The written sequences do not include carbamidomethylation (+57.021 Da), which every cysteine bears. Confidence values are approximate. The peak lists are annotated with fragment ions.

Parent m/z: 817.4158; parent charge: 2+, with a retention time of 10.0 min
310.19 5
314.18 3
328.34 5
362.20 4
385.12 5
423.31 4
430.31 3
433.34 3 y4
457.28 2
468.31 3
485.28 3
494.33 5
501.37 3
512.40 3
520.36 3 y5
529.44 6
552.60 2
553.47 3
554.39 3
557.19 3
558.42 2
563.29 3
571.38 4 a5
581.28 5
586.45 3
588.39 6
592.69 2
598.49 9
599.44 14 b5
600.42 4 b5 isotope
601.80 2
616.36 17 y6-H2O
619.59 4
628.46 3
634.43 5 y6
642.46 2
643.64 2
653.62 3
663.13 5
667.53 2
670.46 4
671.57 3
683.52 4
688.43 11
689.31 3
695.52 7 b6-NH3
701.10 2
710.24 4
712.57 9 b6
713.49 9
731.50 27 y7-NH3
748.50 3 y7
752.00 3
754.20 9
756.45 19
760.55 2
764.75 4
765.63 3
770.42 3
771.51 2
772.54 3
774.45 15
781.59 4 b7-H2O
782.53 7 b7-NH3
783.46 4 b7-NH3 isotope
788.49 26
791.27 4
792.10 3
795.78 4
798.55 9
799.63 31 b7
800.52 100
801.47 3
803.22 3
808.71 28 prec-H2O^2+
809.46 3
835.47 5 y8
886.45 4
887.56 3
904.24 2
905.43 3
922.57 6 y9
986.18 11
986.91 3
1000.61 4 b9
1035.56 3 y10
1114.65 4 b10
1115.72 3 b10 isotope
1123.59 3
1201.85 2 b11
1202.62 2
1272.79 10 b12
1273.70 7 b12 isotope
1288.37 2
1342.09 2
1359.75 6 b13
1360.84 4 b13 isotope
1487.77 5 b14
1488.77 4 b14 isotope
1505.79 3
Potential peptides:
* NTLNRLSSNNSASQK [98%]
Modifications: none | Formula: C64H112N24O26 | Calculated monoisotopic mass: 1632.8180 Da | Bonds covered: 10 of 14 | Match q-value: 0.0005 | Source protein: Flagellin (hag, P02968) | Protein's organism: Bacillus subtilis | Observed mass: 1632.817 Da

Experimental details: The biological material was derived from Bacillus subtilis subsp. subtilis str. 168. Sample conditions: strain: 168 trp+; material: cells (intracellular proteins); extract: Lys-C digest; method: LTQ Orbitrap Elite, CID. Precursors were fragmented using CID. Fragment tolerance: 0.5 m/z.